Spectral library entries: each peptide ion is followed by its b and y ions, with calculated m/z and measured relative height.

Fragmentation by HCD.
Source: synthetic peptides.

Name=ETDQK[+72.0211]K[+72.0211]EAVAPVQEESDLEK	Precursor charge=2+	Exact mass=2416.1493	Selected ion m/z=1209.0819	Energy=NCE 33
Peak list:
389.239,84 [y3]  474.183,111 [b4]  591.298,176 [y5]  674.299,218 [b5]  720.341,156 [y6]
849.384,132 [y7]  874.415,90 [b6]  977.442,72 [y8]  1003.458,71 [b7]  1074.495,73 [b8]
1173.563,999 [y10]  1244.600,733 [y11]  1343.669,190 [y12]  1414.706,178 [y13]  1543.749,183 [y14]
1743.865,88 [y15]
//

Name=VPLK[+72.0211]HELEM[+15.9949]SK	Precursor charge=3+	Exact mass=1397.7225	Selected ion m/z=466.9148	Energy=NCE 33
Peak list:
147.113,999 [y1]  197.128,401 [b2]  234.145,450 [y2]  312.157,192 [y5++]  381.180,335 [y3]
445.208,422 [y7++]  510.223,333 [y4]  545.266,669 [y8++]  601.808,482 [y9++]  623.307,501 [y5]
647.388,92 [b5]  650.334,731 [y10++]  752.349,482 [y6]  889.408,794 [y7]  1089.525,222 [y8]
1202.609,79 [y9]
//

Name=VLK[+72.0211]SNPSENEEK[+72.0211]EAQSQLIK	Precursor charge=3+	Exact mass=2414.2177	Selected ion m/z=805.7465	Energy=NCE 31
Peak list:
147.113,999 [y1]  187.144,52 [y3++]  213.160,232 [b2]  260.197,334 [y2]  373.281,187 [y3]
413.276,579 [b3]  500.308,103 [b4]  501.340,164 [y4]  521.264,101 [b9++]  558.817,95 [y9++]
588.372,408 [y5]  614.351,337 [b5]  623.338,16 [y10++]  711.404,28 [b6]  716.430,419 [y6]
744.881,27 [y12++]  787.467,940 [y7]  798.436,66 [b7]  814.886,11 [b13++]  901.444,70 [y15++]
914.434,30 [b15++]  916.510,776 [y8]  927.478,208 [b8]  1041.521,118 [b9]  1078.521,11 [b18++]
1116.626,280 [y9]  1170.564,300 [b10]  1245.668,210 [y10]  1299.606,94 [b11]  1374.711,36 [y11]
1488.754,34 [y12]  1617.797,6 [y13]  1699.802,8 [b14]  1801.881,15 [y15]
//

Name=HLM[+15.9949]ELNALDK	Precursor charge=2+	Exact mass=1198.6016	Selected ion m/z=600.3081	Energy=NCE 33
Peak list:
147.113,999 [y1]  251.150,926 [b2]  262.140,644 [y2]  375.224,161 [y3]  413.200,39 [b7++]
446.261,93 [y4]  527.228,94 [b4]  560.304,177 [y5]  640.312,72 [b5]  673.388,63 [y6]
754.355,210 [b6]  802.430,102 [y7]  825.392,202 [b7]  938.476,40 [b8]  949.466,105 [y8]
1062.550,36 [y9]
//